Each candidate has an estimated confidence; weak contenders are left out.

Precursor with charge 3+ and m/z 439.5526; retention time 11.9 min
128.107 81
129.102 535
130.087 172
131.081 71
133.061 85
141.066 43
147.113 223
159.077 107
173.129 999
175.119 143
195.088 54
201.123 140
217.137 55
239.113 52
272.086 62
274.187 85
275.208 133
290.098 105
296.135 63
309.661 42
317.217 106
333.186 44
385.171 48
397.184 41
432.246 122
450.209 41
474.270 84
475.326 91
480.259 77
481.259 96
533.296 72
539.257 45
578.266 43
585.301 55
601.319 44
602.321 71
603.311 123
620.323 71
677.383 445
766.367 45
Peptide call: TGHTAAGTSTN[Deamidated]GIK
Confidence: 98%
Mods: deamidation on N11 | Chemical formula: C53H89N17O22 | Intensity explained: 36% | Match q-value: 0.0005 | Taxon: Mus musculus | Precursor neutral mass: 1315.636 Da
Interpreted peaks: 129.10: y1-H2O; 147.11: y1; 130.09: y1-NH3; 432.25: y4; 159.08: b2; 317.22: y3; 533.30: y5; 131.08: a2; 602.32: y6-H2O; 620.32: y6; 296.14: b3; 539.26: b6; 141.07: b2-H2O; 578.27: b7-H2O; 397.18: b4; 450.21: b5-H2O

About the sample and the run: Sampled organism(s): Mus musculus. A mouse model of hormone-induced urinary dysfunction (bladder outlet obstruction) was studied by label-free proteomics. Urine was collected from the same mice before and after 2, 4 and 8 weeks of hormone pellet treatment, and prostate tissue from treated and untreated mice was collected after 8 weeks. Conditions of this sample: material: prostate; treatment: untreated; time: 8 weeks. Protease used: trypsin. Fragmentation was carried out by HCD, with Q Exactive as the instrument.